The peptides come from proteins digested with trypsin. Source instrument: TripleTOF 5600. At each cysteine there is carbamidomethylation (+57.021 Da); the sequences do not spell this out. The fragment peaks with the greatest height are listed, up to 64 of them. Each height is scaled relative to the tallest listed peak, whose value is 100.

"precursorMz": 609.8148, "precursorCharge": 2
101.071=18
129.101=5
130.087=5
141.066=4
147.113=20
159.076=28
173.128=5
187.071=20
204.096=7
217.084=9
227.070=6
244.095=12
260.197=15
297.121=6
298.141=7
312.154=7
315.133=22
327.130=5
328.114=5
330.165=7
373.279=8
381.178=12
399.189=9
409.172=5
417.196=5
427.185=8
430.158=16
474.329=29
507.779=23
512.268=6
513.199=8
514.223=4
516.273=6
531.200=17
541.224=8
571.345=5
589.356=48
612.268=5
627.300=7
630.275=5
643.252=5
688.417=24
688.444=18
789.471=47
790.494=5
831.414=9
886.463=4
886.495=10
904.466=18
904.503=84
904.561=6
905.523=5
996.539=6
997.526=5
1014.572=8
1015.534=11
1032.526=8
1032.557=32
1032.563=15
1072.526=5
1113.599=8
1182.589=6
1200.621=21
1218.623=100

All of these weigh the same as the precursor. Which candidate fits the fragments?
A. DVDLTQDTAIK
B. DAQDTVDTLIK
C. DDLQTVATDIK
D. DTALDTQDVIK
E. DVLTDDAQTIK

Candidate B: DAQDTVDTLIK.

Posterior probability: 99%
Assigned peaks:
imm. Q: 101.071
y1-H2O: 129.101
y1-NH3: 130.087
y1: 147.113
a2: 159.076
b2: 187.071
int(QD): 244.095
y2: 260.197
b3-H2O: 297.121
int(DTL-H2O): 312.154
b3: 315.133
int(DTL): 330.165
y3: 373.279
int(TVDT): 417.196
b4: 430.158
y4: 474.329
y9-H2O 2+: 507.779
b5-H2O: 513.199
b5: 531.200
y5-H2O: 571.345
y5: 589.356
b6-H2O: 612.268
b6: 630.275
y6: 688.417
y7: 789.471
y8-H2O: 886.495
y8: 904.503
y9-NH3: 1015.534
y9: 1032.557
b10: 1072.526
precursor: 1218.623